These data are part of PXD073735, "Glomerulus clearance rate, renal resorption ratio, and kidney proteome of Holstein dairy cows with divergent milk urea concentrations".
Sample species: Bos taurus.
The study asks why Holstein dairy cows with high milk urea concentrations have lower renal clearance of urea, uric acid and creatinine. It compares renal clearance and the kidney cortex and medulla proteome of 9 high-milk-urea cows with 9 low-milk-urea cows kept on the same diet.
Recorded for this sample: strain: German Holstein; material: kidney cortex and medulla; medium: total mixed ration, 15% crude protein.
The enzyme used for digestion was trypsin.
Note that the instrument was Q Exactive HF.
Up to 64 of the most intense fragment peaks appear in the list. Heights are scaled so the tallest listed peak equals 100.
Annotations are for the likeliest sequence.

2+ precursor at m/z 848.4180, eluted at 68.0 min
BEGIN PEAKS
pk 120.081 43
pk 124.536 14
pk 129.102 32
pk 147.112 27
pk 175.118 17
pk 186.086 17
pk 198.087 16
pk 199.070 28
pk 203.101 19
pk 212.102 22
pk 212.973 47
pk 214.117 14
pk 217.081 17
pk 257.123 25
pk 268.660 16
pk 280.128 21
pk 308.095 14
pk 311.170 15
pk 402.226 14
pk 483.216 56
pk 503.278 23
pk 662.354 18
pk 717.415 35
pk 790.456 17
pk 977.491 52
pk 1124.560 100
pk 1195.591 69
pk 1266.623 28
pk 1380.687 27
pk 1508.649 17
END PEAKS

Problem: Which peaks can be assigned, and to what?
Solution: y(1) (147.112), y(5) (503.278), y(7) (717.415), y(9) (977.491), y(10) (1124.560), y(11) (1195.591), y(12) (1266.623), y(13) (1380.687), b(2) (217.081), y(1)-18 (129.102), b(2)-18 (199.070), b(5)-18 (483.216), int NA (186.086), int VN (214.117), int NAA (257.123), F immonium (120.081)

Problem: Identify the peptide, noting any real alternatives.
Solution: ESVNAAFEMTLAEGVK
Probability: 99%

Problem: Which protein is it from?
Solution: Enoyl-CoA hydratase, mitochondrial (ECHS1, Q58DM8), residues 242 to 257 (other genes whose proteins hold it: 1).